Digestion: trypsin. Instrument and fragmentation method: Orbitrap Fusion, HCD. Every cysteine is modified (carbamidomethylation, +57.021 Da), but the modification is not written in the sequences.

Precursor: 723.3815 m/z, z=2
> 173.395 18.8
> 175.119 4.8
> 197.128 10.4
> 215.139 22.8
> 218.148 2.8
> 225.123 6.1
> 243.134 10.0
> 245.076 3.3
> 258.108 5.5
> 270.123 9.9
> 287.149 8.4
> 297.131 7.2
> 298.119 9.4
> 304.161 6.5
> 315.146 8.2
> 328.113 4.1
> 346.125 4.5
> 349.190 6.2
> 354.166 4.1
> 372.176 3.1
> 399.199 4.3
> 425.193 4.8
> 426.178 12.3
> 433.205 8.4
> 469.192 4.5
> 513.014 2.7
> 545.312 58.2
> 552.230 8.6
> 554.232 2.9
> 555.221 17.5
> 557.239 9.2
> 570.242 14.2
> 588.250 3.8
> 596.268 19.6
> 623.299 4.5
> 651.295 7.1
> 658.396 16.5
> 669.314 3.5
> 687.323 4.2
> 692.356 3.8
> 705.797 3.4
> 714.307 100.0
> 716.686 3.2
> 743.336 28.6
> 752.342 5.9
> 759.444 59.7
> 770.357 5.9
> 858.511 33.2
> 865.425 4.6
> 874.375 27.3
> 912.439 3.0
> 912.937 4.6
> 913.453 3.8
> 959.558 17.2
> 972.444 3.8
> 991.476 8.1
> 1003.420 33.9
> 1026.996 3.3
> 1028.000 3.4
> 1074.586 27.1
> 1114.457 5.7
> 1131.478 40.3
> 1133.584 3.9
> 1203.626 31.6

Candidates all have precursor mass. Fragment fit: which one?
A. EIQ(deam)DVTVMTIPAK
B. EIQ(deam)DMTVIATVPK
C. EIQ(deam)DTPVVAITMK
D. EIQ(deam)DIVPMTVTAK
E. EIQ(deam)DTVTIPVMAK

It is E, EIQ(deam)DTVTIPVMAK.

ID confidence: secure, 99%
What each peak is: 197.128 [internal-PV], 215.139 [a2], 218.148 [y2], 225.123 [b2-18], 243.134 [b2], 245.076 [internal-Q(deam)D], 328.113 [internal-Q(deam)DT-18], 346.125 [internal-Q(deam)DT], 349.190 [y3], 354.166 [b3-18], 372.176 [b3], 469.192 [b4-18], 545.312 [y5], 570.242 [b5-18], 588.250 [b5], 658.396 [y6], 669.314 [b6-18], 687.323 [b6], 759.444 [y7], 770.357 [b7-18], 858.511 [y8], 959.558 [y9], 1074.586 [y10], 1203.626 [y11]